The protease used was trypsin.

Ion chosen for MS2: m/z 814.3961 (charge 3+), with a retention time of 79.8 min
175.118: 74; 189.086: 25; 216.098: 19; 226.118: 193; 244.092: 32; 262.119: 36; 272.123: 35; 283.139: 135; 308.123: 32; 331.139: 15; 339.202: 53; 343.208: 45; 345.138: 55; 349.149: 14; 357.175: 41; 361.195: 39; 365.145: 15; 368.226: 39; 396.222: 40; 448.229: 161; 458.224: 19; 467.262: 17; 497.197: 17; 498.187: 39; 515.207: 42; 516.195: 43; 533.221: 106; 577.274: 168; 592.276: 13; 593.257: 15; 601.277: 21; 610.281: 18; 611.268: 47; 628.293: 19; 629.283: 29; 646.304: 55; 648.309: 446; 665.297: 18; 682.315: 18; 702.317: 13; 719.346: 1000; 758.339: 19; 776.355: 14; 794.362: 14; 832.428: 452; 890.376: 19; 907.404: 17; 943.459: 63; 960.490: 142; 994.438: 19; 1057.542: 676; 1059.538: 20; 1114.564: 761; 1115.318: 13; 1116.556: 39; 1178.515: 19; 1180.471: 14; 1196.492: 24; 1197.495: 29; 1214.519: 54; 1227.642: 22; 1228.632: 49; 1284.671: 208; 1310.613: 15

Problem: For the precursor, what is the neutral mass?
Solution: It comes to 2440.166 Da, via (m/z − 1.00728) × 3.

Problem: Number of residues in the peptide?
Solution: Residues: 22.

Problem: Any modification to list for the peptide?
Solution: Negative.

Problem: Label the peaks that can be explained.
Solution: y1 = 175.118, y2 = 361.195, y3 = 448.229, y4 = 577.274, y5 = 648.309, y6 = 719.346, y7 = 832.428, y8 = 960.490, y9 = 1057.542, y10 = 1114.564, y11 = 1227.642, y12 = 1284.671, b2 = 189.086, b5 = 533.221, b6 = 646.304, b8 = 907.404, b9 = 994.438, b11 = 1214.519, y6-NH3 = 702.317, y8-NH3 = 943.459, b3-H2O = 272.123, b5-H2O = 515.207, b5-NH3 = 516.195, b6-H2O = 628.293, b6-NH3 = 629.283, b7-NH3 = 776.355, b8-NH3 = 890.376, b11-NH3 = 1197.495, int TN = 216.098, int PQ = 226.118, int NE = 244.092, int FN = 262.119, int GPQ = 283.139, int SYG = 308.123, int FNS-H2O = 331.139, int PQI = 339.202, int TNE = 345.138, int FNS = 349.149, int NEI = 357.175, int NSY = 365.145, int IGPQ = 396.222, int TNEI = 458.224

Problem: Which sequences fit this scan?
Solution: {"STTNEIFNSYGIGPQIAAESWR": 0.99}

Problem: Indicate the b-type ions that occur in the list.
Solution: b2, b5, b6, b8, b9 and b11.

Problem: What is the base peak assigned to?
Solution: m/z 719.346 is identified as y6, representing the last 6 residues (AAESWR), charge 1+.

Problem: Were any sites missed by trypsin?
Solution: None were missed.